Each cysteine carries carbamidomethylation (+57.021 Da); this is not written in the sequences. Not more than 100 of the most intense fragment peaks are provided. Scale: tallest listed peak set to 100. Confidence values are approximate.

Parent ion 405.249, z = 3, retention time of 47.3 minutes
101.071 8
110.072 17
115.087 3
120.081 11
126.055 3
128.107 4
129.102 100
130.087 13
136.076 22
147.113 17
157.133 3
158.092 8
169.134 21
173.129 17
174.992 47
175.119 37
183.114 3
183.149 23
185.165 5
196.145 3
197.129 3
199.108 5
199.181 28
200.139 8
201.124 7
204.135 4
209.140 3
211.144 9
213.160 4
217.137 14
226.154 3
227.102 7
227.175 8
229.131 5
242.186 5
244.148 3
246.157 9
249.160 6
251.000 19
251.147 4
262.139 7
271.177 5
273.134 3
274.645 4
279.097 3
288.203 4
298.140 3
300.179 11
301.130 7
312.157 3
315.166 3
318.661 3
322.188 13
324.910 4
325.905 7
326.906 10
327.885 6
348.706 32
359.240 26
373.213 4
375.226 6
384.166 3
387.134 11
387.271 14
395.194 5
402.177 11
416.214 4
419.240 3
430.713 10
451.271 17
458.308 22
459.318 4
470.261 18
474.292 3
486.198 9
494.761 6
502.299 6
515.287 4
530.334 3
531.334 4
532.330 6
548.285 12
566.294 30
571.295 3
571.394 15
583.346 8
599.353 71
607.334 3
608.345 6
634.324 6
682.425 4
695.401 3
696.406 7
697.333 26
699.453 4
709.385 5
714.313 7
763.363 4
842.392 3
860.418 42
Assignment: AKDTVQLVIAR
Probability correct: 0.90
Competing matches: none
PTMs: none
Molecular formula: C53H96N16O16
Monoisotopic mass: 1212.7190 Da
Share of listed intensity explained: 15%
Bond coverage: 9 of 10
Species: Homo sapiens
Stretches of unproven order: A1-K2
Fragment matches:
  175.119 y1
  246.157 y2
  359.240 y3
  458.308 y4
  571.394 y5
  699.453 y6
  200.139 b2
  315.166 b3
  416.214 b4
  515.287 b5
  158.092 y1-NH3
  229.131 y2-NH3
  682.425 y6-NH3
  183.114 b2-NH3
  298.140 b3-NH3
  101.071 immonium Q
Probably co-isolated: LLKPECVLDK (3+, m/z 405.57): y1 147.113, b2 227.175, y2 262.139, y3 375.226, y4 474.292, y5 634.324, y6 763.363, y7 860.418

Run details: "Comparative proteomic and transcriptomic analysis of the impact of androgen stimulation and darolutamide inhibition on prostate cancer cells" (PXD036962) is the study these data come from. Biological source: Homo sapiens. Conditions of this sample: strain: VCaP; material: prostate cancer cell line. Enzymatic digestion was performed using trypsin. Mass spectrometer Q Exactive Plus, fragmentation HCD.